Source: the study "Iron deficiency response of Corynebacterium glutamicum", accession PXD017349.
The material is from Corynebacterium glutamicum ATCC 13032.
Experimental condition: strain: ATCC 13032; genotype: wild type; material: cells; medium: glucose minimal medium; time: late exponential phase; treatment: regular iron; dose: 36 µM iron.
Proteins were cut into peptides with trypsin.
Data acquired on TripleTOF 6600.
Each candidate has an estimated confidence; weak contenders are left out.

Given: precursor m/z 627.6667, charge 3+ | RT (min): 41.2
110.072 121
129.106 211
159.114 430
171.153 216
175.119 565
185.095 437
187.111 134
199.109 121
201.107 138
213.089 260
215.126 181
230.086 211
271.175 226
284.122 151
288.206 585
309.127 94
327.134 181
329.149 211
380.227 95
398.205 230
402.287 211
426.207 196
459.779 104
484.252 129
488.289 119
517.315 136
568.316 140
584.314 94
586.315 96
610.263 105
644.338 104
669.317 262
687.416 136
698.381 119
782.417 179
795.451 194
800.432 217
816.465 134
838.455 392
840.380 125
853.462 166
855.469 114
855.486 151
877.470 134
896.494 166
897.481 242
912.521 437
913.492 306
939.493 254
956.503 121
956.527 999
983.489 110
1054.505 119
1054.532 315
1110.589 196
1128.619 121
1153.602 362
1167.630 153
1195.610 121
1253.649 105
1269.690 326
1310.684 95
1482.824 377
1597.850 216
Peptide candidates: {"VSPDGGVVVDTPNRAELR": "99%"}
Modifications: none
Monoisotopic mass: 1879.9752 Da
Explained intensity: 43%
Ion assignments:
ion	m/z
y1+	175.12
y2+	288.21
y4+	488.29
y7+	855.49
y8+	956.53
y11+	1269.69
y14+	1482.82
y15+	1597.85
b2+	187.11
y2-NH3+	271.18
y7-NH3+	838.46
y8-NH3+	939.49
y9-NH3+	1054.53
y10-NH3+	1153.60
a2+	159.11
PDGG internal	327.13
DGGV internal	329.15
Probably mixed in: ASESHNVDAGKVWNTPEGIDVKR, charge 4, m/z 628.07; its peaks: y3+ 402.29, y4+ 517.32, y7+ 816.47, y10+ 1128.62